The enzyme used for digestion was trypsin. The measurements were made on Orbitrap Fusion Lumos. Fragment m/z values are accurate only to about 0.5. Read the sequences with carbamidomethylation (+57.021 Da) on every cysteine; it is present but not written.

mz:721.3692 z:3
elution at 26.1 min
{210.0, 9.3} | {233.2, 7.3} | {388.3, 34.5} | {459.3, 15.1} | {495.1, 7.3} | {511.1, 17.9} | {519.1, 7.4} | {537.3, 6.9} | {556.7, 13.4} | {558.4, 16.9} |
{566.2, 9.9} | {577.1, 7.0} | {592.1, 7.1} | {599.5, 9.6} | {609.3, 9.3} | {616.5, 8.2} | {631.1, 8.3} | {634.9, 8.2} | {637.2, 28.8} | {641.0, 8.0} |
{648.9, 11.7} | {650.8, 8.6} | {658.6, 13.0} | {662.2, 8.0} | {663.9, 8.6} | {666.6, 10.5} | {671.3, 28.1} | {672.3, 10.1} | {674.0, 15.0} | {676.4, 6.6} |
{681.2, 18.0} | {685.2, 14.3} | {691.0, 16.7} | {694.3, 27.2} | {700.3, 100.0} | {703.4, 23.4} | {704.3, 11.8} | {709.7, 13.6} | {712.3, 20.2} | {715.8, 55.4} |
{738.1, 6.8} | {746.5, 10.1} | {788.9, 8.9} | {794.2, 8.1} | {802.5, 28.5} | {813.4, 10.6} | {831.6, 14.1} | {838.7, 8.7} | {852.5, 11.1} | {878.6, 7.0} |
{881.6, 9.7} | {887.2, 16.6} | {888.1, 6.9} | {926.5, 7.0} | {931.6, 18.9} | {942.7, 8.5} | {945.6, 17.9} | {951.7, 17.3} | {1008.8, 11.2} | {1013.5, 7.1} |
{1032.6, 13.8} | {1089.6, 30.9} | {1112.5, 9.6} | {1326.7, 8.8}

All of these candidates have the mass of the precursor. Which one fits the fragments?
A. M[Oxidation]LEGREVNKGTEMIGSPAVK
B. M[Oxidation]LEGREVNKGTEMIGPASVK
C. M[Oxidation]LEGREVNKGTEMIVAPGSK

M[Oxidation]LEGREVNKGTEMIVAPGSK, labeled C.

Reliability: 99%
Interpreted peaks: a2 at 233.2; y4 at 388.3; y5 at 459.3; b9²⁺ at 537.3; y6 at 558.4; b10²⁺ at 566.2; y12²⁺ at 609.3; b11²⁺ at 616.5; y18³⁺ at 634.9; y13²⁺ at 666.6; b12²⁺ at 681.2; b13²⁺ at 746.5; b14-H2O²⁺ at 794.2; y8 at 802.5; b7-H2O at 813.4; b7 at 831.6; b15²⁺ at 852.5; y17²⁺ at 887.2; y9 at 931.6; y18-H2O²⁺ at 942.7; b8 at 945.6; y18²⁺ at 951.7; b19²⁺ at 1008.8; y10 at 1032.6; y11 at 1089.6